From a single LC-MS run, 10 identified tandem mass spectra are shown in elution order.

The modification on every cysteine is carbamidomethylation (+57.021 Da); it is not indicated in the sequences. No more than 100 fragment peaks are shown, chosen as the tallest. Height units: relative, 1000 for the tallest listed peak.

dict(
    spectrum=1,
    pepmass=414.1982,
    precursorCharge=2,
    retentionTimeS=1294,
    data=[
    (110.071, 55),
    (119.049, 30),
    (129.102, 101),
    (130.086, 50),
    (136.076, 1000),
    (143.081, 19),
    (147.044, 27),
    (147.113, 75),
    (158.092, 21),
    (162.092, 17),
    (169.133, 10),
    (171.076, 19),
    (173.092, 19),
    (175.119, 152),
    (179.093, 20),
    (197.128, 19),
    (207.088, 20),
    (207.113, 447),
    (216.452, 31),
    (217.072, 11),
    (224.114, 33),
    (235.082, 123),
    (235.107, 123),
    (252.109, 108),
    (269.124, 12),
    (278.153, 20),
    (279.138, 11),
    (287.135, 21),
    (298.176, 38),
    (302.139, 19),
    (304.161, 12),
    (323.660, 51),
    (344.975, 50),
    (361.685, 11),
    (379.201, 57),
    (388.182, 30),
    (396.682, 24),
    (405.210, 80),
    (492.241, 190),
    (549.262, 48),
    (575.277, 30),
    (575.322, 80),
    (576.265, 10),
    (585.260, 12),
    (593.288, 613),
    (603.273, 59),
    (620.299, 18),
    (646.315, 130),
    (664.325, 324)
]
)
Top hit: YATSTER
Match confidence: 0.99
Competing matches: none
Fragment matches:
136.08,immonium Y
158.09,y1-NH3
173.09,internal AT
175.12,y1
207.11,a2
235.11,b2
287.14,y2-NH3
304.16,y2
323.66,y6-H2O^2
388.18,y3-NH3
405.21,y3
492.24,y4
575.28,y5-H2O
576.27,y5-NH3
593.29,y5
646.32,y6-H2O
664.33,y6

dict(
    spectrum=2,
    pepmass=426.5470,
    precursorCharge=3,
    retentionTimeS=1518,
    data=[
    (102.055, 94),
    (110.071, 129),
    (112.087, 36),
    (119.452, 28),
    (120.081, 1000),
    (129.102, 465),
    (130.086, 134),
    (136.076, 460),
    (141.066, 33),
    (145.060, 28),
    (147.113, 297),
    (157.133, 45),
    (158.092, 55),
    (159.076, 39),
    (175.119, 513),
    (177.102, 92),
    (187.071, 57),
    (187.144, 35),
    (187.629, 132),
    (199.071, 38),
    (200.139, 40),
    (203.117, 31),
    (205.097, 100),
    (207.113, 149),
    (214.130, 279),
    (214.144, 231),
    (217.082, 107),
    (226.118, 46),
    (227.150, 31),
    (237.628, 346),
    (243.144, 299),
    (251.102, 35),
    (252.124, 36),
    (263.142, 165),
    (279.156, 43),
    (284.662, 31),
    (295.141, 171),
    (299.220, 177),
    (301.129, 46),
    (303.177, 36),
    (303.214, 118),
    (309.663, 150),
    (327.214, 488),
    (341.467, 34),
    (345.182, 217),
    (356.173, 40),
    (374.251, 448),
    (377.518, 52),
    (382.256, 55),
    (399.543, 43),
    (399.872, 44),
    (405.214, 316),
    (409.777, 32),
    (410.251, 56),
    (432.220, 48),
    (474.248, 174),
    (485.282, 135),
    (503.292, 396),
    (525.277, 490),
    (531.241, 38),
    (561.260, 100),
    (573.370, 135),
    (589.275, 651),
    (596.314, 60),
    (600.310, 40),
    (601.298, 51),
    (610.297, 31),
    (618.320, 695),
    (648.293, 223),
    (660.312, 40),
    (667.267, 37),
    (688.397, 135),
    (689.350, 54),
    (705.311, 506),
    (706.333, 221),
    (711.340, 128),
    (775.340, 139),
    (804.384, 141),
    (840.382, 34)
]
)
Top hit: RGLM(+15.99)DADEAKR
Match confidence: 0.99
Competing matches: none
Fragment matches:
102.06,immonium E
112.09,immonium R-NH3
158.09,y1-NH3
159.08,internal DA-CO
175.12,y1
187.07,internal DA
187.63,y3^2
200.14,internal AK
214.13,b2
237.63,b4^2
243.14,y4-H2O^2
295.14,b5^2
299.22,a3
303.21,y2
309.66,y5^2
327.21,b3
345.18,y6^2
374.25,y3
405.21,precursor-CH4SO^3
410.25,b4-CH4SO
474.25,b4
485.28,y4-H2O
503.29,y4
525.28,b5-CH4SO
561.26,y10^2
589.28,b5
596.31,b6-CH4SO
600.31,y5-H2O
601.30,y5-NH3
618.32,y5
660.31,b6
689.35,y6
711.34,b7-CH4SO
775.34,b7
804.38,y7
840.38,b8-CH4SO

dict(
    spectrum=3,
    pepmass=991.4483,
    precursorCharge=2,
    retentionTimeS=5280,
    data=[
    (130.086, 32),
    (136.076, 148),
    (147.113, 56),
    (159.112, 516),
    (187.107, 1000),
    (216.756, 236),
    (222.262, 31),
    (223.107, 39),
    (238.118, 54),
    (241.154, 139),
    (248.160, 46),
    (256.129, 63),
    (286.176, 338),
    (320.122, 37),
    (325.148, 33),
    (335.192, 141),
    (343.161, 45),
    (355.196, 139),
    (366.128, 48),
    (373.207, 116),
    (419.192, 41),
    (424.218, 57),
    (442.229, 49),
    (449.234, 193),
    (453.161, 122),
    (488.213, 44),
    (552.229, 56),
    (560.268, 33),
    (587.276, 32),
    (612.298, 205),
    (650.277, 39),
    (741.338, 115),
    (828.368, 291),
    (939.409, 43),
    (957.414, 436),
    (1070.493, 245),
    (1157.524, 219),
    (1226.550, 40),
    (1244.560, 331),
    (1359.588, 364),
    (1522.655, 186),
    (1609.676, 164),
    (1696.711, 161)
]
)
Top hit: SVVSSYDSSIESEYNSTK
Match confidence: 0.99
Competing matches: none
Fragment matches:
130.09,y1-NH3
136.08,immonium Y
147.11,y1
159.11,a2
187.11,b2
248.16,y2
286.18,b3
335.19,y3
355.20,b4-H2O
366.13,internal SYD
373.21,b4
442.23,b5-H2O
449.23,y4
453.16,internal SSYD
612.30,y5
741.34,y6
828.37,y7
939.41,y8-H2O
957.41,y8
1070.49,y9
1157.52,y10
1226.55,y11-H2O
1244.56,y11
1359.59,y12
1522.66,y13
1609.68,y14
1696.71,y15

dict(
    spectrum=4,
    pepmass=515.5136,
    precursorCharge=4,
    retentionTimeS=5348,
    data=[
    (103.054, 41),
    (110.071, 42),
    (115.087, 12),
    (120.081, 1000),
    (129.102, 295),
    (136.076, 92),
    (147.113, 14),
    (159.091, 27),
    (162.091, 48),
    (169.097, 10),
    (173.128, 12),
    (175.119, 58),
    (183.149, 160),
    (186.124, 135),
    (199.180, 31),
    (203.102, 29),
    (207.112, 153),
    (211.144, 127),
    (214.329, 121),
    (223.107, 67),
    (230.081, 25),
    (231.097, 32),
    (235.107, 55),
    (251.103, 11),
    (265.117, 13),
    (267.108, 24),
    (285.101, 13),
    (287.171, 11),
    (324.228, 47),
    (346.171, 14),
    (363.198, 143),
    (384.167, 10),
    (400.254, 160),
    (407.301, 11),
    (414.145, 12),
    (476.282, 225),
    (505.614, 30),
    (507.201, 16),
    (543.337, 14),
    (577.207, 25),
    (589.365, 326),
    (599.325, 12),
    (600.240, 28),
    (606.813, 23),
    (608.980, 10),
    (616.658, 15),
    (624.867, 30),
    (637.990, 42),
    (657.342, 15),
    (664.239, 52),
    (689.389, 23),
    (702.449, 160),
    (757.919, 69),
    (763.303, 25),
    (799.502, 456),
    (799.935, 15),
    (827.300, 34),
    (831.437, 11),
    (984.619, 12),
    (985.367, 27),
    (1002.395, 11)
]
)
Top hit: FSYM(+15.99)HEYTGKPLLLSTR
Match confidence: 0.99
Competing matches: none
Fragment matches:
110.07,immonium H
120.08,immonium F
136.08,immonium Y
175.12,y1
183.15,internal PL-CO
186.12,internal GK
207.11,a2
211.14,internal PL
223.11,internal SY-CO
235.11,b2
251.10,internal SY
265.12,internal YT
267.11,internal HE
285.10,internal M(+15.99)H
287.17,internal TGK
324.23,internal PLL
346.17,y3-NH3
363.20,y3
400.25,y7^2
414.15,internal M(+15.99)HE
476.28,y4
505.61,y13^3
543.34,y10^2
577.21,internal YM(+15.99)HE
589.37,y5
608.98,y15^3
624.87,y11^2
637.99,y16^3
689.39,y12^2
702.45,y6
757.92,y13^2
799.50,y7
831.44,y14^2
984.62,y9

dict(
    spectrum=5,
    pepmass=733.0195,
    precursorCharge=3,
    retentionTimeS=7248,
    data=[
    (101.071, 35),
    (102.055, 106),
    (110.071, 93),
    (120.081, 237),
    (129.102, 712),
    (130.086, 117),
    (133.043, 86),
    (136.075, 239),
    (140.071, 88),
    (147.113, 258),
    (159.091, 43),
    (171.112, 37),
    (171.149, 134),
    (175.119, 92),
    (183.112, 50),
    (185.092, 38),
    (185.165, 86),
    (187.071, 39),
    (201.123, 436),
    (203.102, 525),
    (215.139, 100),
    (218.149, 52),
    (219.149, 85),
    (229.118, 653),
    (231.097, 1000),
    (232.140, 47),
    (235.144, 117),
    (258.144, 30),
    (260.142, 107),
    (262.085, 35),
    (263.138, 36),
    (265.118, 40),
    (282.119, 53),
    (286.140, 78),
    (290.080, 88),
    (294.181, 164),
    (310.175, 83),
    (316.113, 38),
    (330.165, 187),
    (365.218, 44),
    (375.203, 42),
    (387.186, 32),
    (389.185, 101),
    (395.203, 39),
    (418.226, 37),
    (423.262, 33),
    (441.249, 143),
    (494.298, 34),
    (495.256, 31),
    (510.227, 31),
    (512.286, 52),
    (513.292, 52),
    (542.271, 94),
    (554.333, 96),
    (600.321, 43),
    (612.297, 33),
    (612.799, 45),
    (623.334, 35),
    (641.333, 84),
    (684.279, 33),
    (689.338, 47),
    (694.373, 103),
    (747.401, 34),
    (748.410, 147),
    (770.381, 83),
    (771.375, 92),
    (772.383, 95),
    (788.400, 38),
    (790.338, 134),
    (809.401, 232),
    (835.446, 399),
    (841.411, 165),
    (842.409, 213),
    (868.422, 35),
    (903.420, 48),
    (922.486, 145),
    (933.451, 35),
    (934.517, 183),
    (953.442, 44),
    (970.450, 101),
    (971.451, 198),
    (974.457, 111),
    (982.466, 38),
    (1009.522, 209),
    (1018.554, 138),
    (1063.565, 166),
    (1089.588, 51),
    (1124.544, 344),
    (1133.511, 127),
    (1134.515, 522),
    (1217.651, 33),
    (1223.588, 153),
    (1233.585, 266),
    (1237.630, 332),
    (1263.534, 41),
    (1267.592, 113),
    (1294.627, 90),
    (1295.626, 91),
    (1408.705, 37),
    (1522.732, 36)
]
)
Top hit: MKETNADLACEVSGHIFFK
Match confidence: 0.99
Competing matches: none
Fragment matches:
102.06,immonium E
110.07,immonium H
120.08,immonium F
129.10,y1-H2O
130.09,y1-NH3
133.04,immonium C(cam)
147.11,y1
260.14,b2
282.12,internal SGH
294.18,y2
389.19,b3
395.20,internal SGHI
418.23,y7^2
441.25,y3
554.33,y4
612.30,y10^2
612.80,y10^2 isotope
689.34,y18^3
748.41,y6
790.34,b7
835.45,y7
903.42,b8
934.52,y8
974.46,b9
1063.57,y9
1223.59,y10
1263.53,b11
1294.63,y11
1295.63,y11 isotope
1522.73,y13
Probable second peptide in the scan: TEVYEAEEFFAK (2+, m/z 731.84): y2 218.15, b2 231.10, b3 330.17, y3 365.22, y4 512.29, y5 641.33, y7 841.41, y8 970.45, y9 1133.51

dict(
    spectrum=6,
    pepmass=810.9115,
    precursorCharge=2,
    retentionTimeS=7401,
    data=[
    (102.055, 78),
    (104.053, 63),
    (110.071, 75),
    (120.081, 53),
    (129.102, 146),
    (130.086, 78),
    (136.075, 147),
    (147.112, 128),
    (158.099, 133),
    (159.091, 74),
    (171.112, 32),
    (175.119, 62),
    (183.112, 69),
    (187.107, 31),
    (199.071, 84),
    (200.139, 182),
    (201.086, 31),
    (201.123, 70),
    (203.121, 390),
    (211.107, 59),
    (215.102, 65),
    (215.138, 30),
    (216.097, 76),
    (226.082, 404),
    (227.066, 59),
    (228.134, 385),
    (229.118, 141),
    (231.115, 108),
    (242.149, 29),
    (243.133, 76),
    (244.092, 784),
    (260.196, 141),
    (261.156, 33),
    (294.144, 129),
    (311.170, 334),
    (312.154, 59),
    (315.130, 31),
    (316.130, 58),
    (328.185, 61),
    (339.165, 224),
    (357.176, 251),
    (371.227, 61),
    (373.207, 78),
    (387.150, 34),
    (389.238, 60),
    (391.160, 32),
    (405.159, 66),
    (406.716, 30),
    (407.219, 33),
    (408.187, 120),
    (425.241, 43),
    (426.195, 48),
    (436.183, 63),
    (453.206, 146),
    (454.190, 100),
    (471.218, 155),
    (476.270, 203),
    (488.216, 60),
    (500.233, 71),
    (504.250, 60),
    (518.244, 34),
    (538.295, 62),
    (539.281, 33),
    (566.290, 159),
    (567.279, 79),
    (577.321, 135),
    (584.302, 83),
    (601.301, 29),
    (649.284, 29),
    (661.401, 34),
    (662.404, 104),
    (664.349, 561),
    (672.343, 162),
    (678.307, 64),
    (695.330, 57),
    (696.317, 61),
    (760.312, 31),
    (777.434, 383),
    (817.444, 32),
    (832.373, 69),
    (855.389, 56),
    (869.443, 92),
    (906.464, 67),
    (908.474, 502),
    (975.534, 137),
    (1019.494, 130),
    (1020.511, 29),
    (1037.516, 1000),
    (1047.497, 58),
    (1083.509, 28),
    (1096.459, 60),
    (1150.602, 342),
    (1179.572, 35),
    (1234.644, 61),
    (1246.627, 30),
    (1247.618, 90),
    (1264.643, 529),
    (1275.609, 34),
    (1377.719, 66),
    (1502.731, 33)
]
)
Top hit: ENINIEMISTSEIK
Match confidence: 0.99
Competing matches: none
Fragment matches:
102.06,a1
104.05,immonium M
129.10,y1-H2O
130.09,y1-NH3
147.11,y1
183.11,internal IS-H2O
200.14,internal NI-CO
201.12,internal IS
215.14,internal IE-CO
216.10,a2
226.08,b2-H2O
227.07,b2-NH3
228.13,internal NI
243.13,internal IE
244.09,b2
260.20,y2
339.17,b3-H2O
357.18,b3
371.23,y3-H2O
389.24,y3
405.16,internal STSE
453.21,b4-H2O
454.19,b4-NH3
471.22,b4
476.27,y4
488.22,internal NIEM
566.29,b5-H2O
567.28,b5-NH3
577.32,y5
584.30,b5
664.35,y6
695.33,b6-H2O
696.32,b6-NH3
777.43,y7
908.47,y8
1037.52,y9
1150.60,y10
1246.63,y11-H2O
1247.62,y11-NH3
1264.64,y11
1377.72,y12

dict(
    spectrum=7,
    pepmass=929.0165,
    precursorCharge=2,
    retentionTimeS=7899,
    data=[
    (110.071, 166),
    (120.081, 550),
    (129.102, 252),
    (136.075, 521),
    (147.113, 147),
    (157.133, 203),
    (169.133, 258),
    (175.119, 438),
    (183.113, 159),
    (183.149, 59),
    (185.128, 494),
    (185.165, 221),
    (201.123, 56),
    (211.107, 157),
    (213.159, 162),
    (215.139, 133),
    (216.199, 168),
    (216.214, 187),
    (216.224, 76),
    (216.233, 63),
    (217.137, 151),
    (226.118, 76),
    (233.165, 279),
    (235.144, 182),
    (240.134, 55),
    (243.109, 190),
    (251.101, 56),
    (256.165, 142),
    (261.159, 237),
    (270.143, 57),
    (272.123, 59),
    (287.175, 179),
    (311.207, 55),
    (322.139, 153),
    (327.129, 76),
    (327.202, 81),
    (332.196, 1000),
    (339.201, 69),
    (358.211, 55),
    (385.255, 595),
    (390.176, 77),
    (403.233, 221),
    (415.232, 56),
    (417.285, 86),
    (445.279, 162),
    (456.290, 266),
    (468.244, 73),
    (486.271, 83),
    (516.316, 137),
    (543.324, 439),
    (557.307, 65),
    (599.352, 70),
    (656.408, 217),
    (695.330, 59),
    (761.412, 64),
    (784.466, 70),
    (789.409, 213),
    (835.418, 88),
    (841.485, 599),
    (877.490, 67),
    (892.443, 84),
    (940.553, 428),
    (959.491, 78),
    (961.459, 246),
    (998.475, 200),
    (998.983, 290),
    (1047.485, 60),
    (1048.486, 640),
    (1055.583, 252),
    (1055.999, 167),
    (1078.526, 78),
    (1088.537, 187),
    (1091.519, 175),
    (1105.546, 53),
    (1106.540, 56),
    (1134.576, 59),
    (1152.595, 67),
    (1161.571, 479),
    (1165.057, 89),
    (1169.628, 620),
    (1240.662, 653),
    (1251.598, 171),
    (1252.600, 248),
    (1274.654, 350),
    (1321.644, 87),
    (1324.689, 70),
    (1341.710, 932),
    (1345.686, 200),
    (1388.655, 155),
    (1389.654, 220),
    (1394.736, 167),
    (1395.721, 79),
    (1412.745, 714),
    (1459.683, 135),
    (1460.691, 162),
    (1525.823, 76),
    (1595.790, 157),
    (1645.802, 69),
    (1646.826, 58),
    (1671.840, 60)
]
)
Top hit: AIFIATANDVGQISAPLR
Match confidence: 0.99
Competing matches: none
Fragment matches:
120.08,immonium F
157.13,a2
175.12,y1
183.11,internal IS-H2O
185.13,b2
201.12,internal IS
233.17,internal IF-CO
261.16,internal IF
272.12,internal DVG
332.20,b3
385.26,y3
417.29,a4
445.28,b4
456.29,y4
516.32,b5
543.32,y5
599.35,b6-H2O
656.41,y6
784.47,y7
841.49,y8
940.55,y9
1055.58,y10
1152.60,y11-NH3
1169.63,y11
1240.66,y12
1324.69,y13-NH3
1341.71,y13
1394.74,y14-H2O
1395.72,y14-NH3
1412.75,y14
1525.82,y15

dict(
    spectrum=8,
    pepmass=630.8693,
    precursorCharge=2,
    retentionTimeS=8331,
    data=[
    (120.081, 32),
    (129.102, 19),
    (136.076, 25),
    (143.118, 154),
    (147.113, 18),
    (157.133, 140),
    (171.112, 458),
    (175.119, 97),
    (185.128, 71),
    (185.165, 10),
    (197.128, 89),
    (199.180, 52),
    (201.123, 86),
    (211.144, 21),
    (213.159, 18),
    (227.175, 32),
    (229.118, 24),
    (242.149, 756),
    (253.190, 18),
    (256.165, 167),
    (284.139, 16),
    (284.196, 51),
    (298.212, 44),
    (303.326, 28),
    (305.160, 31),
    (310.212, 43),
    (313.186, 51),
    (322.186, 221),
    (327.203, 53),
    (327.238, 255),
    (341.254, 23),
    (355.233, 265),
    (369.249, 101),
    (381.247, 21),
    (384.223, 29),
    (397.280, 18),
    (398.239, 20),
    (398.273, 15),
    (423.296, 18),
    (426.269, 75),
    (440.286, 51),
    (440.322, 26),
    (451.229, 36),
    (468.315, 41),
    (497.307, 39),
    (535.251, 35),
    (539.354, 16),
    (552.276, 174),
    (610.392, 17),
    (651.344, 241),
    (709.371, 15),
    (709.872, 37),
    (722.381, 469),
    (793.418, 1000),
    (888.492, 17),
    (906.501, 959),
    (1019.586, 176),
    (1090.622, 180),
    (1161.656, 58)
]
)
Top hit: VAAIIAAVTEFR
Match confidence: 0.99
Competing matches: none
Fragment matches:
120.08,immonium F
143.12,a2
157.13,internal AI-CO
171.11,b2
175.12,y1
185.13,internal AI
199.18,internal II-CO
201.12,internal VT
227.18,internal II
242.15,b3
256.17,internal AAI
298.21,internal AII
305.16,y2-NH3
322.19,y2
327.24,a4
355.23,b4
369.25,internal AAII
440.32,a5
451.23,y3
468.32,b5
535.25,y4-NH3
539.35,b6
552.28,y4
610.39,b7
651.34,y5
722.38,y6
793.42,y7
888.49,y8-H2O
906.50,y8
1019.59,y9
1090.62,y10
1161.66,y11

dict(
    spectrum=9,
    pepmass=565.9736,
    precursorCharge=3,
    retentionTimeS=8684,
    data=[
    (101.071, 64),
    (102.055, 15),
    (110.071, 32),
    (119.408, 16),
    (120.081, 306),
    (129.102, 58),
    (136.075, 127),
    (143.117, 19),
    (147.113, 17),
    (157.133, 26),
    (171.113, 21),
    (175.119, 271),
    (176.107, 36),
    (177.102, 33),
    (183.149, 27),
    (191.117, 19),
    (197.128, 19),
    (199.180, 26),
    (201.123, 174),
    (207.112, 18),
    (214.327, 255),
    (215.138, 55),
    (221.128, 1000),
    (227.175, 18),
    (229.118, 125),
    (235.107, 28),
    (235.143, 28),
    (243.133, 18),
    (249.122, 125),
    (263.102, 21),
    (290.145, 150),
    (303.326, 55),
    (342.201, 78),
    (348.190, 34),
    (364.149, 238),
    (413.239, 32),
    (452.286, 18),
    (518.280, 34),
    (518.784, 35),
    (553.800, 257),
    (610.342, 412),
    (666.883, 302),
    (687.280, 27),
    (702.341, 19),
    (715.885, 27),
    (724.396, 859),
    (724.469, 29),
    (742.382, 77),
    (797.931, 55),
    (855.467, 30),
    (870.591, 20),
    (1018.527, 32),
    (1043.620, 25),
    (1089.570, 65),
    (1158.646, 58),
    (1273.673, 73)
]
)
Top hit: TFDILAYLALREDR
Match confidence: 0.99
Competing matches: none
Fragment matches:
102.06,immonium E
120.08,immonium F
136.08,immonium Y
175.12,y1
199.18,internal IL-CO
201.12,internal DI-CO
207.11,internal AY-CO
221.13,a2
227.18,internal IL
229.12,internal DI
235.11,internal AY
249.12,b2
263.10,internal FD
290.15,y2
342.20,internal DIL
348.19,internal LAY
364.15,b3
413.24,internal DILA
518.28,y8^2
518.78,y8^2 isotope
553.80,y9^2
610.34,y10^2
666.88,y11^2
715.89,y12-NH3^2
724.40,y12^2
742.38,y6-NH3
797.93,y13^2
855.47,y7-NH3
1018.53,y8-NH3
1089.57,y9-NH3

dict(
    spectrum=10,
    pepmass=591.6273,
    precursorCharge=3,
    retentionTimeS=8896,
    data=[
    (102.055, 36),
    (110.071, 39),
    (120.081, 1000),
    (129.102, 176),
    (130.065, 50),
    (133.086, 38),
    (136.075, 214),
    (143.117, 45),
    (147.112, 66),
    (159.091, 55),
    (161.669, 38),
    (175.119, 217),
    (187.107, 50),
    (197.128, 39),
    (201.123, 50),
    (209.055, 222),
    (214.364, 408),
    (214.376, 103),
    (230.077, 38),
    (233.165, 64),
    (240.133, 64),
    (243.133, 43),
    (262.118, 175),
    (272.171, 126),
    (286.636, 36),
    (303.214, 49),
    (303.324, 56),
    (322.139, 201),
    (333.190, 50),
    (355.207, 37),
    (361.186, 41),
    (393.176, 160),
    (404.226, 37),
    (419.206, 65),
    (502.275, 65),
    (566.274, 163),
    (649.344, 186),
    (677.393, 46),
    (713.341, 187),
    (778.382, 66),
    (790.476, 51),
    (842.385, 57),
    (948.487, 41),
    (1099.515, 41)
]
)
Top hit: GGFVVDVSGLEFFM(+15.99)PR
Match confidence: 0.99
Competing matches: none
Fragment matches:
102.06,immonium E
120.08,immonium F
175.12,y1
187.11,internal VS
243.13,internal LE
262.12,b3
272.17,y2
333.19,a4
355.21,y3-CH4SO
361.19,b4
419.21,y3
502.28,y4-CH4SO
566.27,y4
649.34,y5-CH4SO
713.34,y5
778.38,y6-CH4SO
842.39,y6
948.49,y8-CH4SO
1099.52,y9

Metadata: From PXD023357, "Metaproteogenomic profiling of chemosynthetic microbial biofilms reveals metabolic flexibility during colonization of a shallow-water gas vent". Metaproteogenomic study of filamentous chemosynthetic microbial biofilms at a shallow-water CO2/H2S gas vent, comparing a young biofilm (grown 4 days on glass slides) with an established filament community on rocks. One sample of each stage was analysed by label-free metaproteomics, with metagenomes used for protein identification. Peptides were generated by digestion with trypsin.